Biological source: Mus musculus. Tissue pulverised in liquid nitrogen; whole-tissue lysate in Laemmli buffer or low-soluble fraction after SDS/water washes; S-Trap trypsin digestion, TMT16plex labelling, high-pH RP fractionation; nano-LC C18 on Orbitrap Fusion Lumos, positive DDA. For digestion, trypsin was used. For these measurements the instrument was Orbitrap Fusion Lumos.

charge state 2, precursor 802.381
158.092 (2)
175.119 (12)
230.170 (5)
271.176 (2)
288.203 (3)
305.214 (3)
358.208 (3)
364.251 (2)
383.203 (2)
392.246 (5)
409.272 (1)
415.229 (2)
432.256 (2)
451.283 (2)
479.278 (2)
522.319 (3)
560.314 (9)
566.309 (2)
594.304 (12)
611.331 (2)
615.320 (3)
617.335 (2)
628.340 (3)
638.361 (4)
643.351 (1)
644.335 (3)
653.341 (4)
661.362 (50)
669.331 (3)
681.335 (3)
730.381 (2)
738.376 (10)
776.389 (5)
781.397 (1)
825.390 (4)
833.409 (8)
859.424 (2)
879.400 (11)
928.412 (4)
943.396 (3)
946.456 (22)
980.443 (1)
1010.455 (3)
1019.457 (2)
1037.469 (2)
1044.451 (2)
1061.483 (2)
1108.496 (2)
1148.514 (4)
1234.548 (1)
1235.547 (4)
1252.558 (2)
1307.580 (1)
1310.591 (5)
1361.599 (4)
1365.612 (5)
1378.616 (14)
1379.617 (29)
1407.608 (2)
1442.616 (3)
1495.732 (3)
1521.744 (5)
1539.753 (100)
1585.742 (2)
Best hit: (+304.21)-SSDSM(+15.99)DTGAGSIR
P(correct): 0.99
Could also be: n/a
PTMs: a TMTpro tag on the N-terminus and oxidation on M5; Elemental formula: C56[13C]7H107N17[15N]2O27S; Bond coverage: 10 of 12; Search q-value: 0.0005; Source protein: ATPase inhibitor, mitochondrial (Atp5if1, O35143); Precursor neutral mass: 1602.747 Da
Explained peaks:
y1-NH3 158.092
y1 175.119
y2-NH3 271.176
y2 288.203
cleaved tag 305.214
y3-NH3 358.208
a1 364.251
b1 392.246
y4-NH3 415.229
y4 432.256
a2 451.283
b2 479.278
y6 560.314
a3 566.309
b3 594.304
y7-H2O 643.351
y7-NH3 644.335
a4 653.341
y7 661.362
b4 681.335
y8 776.389
y9-CH4SO 859.424
b6-CH4SO 879.400
b6 943.396
y10-CH4SO 946.456
b7-CH4SO 980.443
y10 1010.455
b8-CH4SO 1037.469
b7 1044.451
y11-CH4SO 1061.483
y12-CH4SO 1148.514
b11-CH4SO 1252.558